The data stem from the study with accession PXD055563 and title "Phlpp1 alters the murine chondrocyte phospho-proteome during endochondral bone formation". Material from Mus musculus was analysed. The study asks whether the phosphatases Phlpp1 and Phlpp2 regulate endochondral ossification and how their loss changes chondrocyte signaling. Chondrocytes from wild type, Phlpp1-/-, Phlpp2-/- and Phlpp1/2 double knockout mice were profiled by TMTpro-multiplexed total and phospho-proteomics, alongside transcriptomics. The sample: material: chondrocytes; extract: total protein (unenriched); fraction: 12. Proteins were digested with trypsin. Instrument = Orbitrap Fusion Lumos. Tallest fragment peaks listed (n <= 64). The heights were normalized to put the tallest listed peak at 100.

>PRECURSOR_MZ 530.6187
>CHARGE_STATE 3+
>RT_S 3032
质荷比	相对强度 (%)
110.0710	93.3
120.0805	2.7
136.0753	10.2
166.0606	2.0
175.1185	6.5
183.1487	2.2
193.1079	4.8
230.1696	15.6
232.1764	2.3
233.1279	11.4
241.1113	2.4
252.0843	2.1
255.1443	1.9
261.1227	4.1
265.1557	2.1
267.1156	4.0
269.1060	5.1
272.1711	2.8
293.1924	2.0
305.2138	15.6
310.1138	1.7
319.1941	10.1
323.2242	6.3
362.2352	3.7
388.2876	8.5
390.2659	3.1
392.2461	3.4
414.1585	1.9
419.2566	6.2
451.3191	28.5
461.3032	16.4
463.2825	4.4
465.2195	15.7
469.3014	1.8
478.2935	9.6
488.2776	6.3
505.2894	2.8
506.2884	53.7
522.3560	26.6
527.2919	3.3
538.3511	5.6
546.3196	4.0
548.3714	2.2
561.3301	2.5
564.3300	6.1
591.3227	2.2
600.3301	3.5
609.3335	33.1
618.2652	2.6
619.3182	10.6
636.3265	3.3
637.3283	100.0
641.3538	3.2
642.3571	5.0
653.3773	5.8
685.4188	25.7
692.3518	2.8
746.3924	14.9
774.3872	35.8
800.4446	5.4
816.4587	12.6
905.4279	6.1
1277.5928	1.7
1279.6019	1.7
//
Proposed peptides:
1. [TMTpro]-GGSMHMYAK[TMTpro] [99%]
PTMs: a TMTpro tag on the N-terminus and a TMTpro tag on K9
Bond coverage: 8 of 8
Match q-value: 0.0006
Species: Mus musculus
Neutral mass: 1588.834 Da
Ions assigned: Imm-H = 110.07, Imm-Y = 136.08, internal MH-28 = 241.11, internal MH = 269.11, tag ion = 305.21, b1 = 362.24, b2 = 419.26, y1 = 451.32, a3 = 478.29, b3-18 = 488.28, b3 = 506.29, y2 = 522.36, a4 = 609.33, b4-18 = 619.32, b4 = 637.33, y3 = 685.42, a5 = 746.39, b5 = 774.39, y4 = 816.46, b6 = 905.43